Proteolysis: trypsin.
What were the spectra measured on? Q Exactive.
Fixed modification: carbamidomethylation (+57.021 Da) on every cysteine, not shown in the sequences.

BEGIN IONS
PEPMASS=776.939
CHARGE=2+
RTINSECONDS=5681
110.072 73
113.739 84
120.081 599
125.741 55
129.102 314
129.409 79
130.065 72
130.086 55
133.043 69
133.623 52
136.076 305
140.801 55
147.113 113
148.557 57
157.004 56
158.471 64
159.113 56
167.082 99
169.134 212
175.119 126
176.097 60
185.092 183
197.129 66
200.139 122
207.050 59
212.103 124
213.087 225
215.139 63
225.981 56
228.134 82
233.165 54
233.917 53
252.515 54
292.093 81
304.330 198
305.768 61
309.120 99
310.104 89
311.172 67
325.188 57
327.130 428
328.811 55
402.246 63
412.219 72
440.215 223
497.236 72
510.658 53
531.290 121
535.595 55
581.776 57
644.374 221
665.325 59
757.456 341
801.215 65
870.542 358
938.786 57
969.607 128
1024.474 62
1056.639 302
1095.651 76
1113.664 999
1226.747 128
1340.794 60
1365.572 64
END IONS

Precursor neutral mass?
The value is 1551.863 Da, the product of (m/z − 1.00728) and 2.

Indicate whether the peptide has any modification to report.
Modifications to report: none.

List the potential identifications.
* DPNLGSVILLENLR [very high, 99%]

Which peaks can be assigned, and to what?
175.119  y(1)+
402.246  y(3)+
531.290  y(4)+
644.374  y(5)+
757.456  y(6)+
870.542  y(7)+
969.607  y(8)+
1056.639  y(9)+
1113.664  y(10)+
1226.747  y(11)+
1340.794  y(12)+
213.087  b(2)+
327.130  b(3)+
440.215  b(4)+
497.236  b(5)+
1095.651  y(10)-H2O+
309.120  b(3)-H2O+
310.104  b(3)-NH3+
665.325  b(7)-H2O+
185.092  a(2)+
412.219  a(4)+
200.139  int NL-CO
212.103  int PN
228.134  int NL
325.188  int PNL